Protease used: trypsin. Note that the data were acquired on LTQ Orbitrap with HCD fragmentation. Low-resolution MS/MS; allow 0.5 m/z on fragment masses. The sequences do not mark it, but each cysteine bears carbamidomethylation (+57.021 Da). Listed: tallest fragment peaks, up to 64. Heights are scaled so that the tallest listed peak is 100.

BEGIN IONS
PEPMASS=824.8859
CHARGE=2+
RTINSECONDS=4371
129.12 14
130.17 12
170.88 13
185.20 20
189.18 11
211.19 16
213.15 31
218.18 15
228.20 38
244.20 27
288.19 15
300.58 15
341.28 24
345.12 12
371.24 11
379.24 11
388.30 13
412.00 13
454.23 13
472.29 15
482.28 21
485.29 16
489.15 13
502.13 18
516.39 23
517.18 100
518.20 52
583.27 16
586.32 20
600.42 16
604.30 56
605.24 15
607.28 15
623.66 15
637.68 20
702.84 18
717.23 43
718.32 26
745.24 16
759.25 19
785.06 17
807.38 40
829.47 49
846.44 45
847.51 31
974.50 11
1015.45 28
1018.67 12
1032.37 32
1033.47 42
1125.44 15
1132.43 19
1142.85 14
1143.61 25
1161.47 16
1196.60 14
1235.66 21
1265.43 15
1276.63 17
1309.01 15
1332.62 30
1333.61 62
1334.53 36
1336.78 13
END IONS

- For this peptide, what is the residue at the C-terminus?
  It is lysine (K).

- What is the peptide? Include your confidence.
  1) TSQGDQWELSPCLK (0.99)

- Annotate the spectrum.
  129.12 [y1-H2O] | 170.88 [b2-H2O] | 189.18 [b2] | 472.29 [b5-NH3] | 489.15 [b5] | 517.18 [y4] | 586.32 [y5-H2O] | 604.30 [y5] | 605.24 [y5 13C] | 717.23 [y6] | 846.44 [y7] | 847.51 [y7 13C] | 1015.45 [y8-NH3] | 1032.37 [y8] | 1132.43 [b10] | 1332.62 [y11]

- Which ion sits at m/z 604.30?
  The ion at m/z 604.30 is y5, corresponding to the last 5 residues (SPCLK), charge 1+.